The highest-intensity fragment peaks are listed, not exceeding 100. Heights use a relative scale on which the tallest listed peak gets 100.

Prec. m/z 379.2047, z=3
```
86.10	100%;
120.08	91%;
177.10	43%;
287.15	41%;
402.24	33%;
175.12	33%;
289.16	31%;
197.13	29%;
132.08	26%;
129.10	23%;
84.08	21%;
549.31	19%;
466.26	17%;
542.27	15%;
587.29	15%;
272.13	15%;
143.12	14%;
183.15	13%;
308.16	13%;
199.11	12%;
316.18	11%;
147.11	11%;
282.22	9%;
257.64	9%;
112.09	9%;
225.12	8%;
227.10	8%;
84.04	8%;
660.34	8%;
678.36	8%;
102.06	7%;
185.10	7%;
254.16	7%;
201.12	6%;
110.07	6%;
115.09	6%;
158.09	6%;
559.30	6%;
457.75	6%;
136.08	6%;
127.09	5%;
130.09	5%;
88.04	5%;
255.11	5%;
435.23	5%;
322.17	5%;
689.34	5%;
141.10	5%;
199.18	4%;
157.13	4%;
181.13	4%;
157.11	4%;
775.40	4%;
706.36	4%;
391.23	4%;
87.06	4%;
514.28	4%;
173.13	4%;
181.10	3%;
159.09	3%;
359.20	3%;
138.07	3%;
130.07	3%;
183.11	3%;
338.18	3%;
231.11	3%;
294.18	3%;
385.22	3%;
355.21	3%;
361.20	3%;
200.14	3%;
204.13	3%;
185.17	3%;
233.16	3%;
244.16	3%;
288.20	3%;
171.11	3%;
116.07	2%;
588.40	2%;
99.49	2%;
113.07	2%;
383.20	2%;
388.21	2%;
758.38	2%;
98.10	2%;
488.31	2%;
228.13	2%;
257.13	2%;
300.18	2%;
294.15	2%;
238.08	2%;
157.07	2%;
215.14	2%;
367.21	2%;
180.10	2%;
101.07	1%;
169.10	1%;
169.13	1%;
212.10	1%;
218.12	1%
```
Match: (+57.02)-FRPEFLNR - 0.90
Mods: carbamidomethylation on the N-terminus | Elemental formula: C52H78N16O13 | Mass error: -1.0 ppm | Matched intensity: 55% | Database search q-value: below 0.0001
Fragment annotation: imm. L/I at 86.10, imm. F at 120.08, a1 at 177.10, y3 at 402.24, y1 at 175.12, y2 at 289.16, y4 at 549.31, y7++ at 466.26, b4 at 587.29, y2-NH3 at 272.13, int(PE-CO) at 199.11, imm. R-NH3 at 112.09, int(PE) at 227.10, imm. E-H2O at 84.04, y5-H2O at 660.34, y5 at 678.36, imm. E at 102.06, int(RP) at 254.16, y1-NH3 at 158.09, a4 at 559.30, y7-NH3++ at 457.75, y1-H2O at 157.11, y6 at 775.40, imm. N at 87.06, b2++ at 181.10, y3-NH3 at 385.22, b2 at 361.20, int(LN-CO) at 200.14, int(RPE) at 383.20, y6++ at 388.21, y6-NH3 at 758.38, int(LN) at 228.13, b4++ at 294.15

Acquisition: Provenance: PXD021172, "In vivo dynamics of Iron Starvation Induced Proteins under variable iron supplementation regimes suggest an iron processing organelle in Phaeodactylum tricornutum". This one is from Phaeodactylum tricornutum. Sample details: material: cells. The proteins underwent trypsin digestion. For these measurements the instrument was Q Exactive Plus.